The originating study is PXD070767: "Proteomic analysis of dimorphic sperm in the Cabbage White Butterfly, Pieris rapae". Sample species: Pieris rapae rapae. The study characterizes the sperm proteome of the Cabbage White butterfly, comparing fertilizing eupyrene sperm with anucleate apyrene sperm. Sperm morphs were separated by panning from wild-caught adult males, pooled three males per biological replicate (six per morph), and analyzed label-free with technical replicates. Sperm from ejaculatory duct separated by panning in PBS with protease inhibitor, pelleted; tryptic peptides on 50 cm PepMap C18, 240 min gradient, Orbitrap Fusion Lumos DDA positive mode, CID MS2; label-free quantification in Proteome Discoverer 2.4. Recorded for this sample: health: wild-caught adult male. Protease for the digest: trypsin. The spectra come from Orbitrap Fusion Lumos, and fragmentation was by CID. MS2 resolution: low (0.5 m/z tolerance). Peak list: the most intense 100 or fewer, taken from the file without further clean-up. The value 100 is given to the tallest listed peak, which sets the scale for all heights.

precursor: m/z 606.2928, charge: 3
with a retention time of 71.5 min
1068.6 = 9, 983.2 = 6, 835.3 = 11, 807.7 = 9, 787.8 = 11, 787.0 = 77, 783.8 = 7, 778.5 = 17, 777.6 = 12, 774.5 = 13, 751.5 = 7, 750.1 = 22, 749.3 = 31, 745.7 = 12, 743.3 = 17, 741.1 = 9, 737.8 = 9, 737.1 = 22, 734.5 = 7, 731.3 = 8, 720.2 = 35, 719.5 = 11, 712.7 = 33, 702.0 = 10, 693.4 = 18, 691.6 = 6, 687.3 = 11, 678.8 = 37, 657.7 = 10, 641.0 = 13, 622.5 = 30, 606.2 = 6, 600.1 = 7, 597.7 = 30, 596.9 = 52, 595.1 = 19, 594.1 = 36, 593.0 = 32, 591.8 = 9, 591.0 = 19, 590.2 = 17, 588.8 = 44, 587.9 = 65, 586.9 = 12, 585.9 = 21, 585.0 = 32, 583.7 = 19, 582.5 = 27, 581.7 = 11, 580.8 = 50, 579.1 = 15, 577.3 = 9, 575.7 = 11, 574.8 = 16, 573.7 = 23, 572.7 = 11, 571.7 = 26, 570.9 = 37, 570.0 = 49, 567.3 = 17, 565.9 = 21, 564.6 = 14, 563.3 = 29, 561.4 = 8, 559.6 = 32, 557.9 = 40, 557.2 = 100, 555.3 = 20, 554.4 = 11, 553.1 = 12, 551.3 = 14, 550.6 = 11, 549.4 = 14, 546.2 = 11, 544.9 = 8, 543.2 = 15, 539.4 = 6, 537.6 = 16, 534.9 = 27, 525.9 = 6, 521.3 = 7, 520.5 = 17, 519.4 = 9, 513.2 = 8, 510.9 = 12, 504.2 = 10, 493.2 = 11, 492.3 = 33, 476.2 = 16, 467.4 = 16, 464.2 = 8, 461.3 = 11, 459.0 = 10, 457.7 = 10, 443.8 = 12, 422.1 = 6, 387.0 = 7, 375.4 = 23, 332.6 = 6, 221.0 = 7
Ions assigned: y6(2+) 375.4, y3 422.1, y7(2+) 443.8, b4 461.3, y8(2+) 492.3, b9-18(2+) 525.9, b9(2+) 534.9, y4 551.3, y9(2+) 565.9, y10(2+) 622.5, y11(2+) 678.8, b6 687.3, y6-18 731.3, y12-18(2+) 734.5, y6 749.3, y13(2+) 787.0, y8 983.2, b9 1068.6
Proposed peptides:
#1 FPSEILFPHPTESC(+57.02)R (prob. 0.99)
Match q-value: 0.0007